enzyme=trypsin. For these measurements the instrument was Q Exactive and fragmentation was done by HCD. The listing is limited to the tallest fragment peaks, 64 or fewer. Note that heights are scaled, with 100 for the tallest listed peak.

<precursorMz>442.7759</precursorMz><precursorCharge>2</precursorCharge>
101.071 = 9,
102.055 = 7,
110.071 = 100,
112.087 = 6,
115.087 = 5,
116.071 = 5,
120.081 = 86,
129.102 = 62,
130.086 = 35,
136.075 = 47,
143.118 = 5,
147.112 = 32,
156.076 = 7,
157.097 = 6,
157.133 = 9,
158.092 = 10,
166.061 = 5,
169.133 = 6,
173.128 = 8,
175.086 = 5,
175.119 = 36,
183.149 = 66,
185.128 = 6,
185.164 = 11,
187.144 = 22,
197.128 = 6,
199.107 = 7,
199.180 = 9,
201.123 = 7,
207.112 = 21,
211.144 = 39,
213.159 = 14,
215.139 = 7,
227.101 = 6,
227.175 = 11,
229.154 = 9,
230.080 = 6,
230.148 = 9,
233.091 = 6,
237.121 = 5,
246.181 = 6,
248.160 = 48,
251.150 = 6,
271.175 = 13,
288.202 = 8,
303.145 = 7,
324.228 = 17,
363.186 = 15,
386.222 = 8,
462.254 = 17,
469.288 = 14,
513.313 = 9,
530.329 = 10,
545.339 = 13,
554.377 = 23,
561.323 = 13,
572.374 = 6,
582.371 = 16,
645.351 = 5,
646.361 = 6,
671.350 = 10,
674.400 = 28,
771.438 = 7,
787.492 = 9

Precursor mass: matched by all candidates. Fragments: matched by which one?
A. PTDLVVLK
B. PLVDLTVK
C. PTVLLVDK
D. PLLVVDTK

PLLVVDTK, listed as D. The number of matched b and y ions is 3 for A, 5 for B, 3 for C and 9 for D.

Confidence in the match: confident
Peak labels: 147.11 -> y1 | 248.16 -> y2 | 363.19 -> y3 | 462.25 -> y4 | 561.32 -> y5 | 674.40 -> y6 | 787.49 -> y7 | 211.14 -> b2 | 324.23 -> b3 | 129.10 -> y1-H2O | 130.09 -> y1-NH3 | 230.15 -> y2-H2O | 183.15 -> a2